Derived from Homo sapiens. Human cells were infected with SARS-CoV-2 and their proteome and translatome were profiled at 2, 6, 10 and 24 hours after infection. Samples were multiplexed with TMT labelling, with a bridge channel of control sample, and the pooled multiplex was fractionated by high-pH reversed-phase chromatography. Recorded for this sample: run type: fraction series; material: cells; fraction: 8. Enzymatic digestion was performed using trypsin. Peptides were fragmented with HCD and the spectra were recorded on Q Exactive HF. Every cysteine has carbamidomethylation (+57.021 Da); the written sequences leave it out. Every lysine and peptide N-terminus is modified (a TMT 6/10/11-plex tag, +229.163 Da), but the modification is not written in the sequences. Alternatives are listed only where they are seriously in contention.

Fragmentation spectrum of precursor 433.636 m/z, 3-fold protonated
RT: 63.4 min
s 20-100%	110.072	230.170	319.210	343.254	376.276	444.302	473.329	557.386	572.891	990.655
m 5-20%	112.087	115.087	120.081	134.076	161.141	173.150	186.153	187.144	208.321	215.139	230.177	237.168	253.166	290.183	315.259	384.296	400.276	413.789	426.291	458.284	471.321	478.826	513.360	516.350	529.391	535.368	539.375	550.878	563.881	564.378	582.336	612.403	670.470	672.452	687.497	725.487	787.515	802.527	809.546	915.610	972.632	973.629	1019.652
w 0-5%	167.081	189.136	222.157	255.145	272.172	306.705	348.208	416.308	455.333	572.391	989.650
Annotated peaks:
112.087	R-17 immonium
230.170	intact tag
237.168	y2^2
306.705	y3-17^2
315.259	a1
343.254	b1
376.276	y1
413.789	b5^2
416.308	a2
426.291	b2-18
444.302	b2
473.329	y2
478.826	y6^2
529.391	a3
539.375	b3-18
557.386	b3
612.403	y3-17
670.470	b4
725.487	y4-17
809.546	b5-17
Possible identities:
1. LTLLRPK, secure, 99%
Modified residues: only the fixed ones; Chemical formula: C55[13C]8H113N13[15N]2O13; Explained intensity: 49%; Cleavages seen: 6 of 6; Protein match: Mucin-16 (MUC16, Q8WXI7); Species: Homo sapiens; Measured neutral mass: 1297.886 Da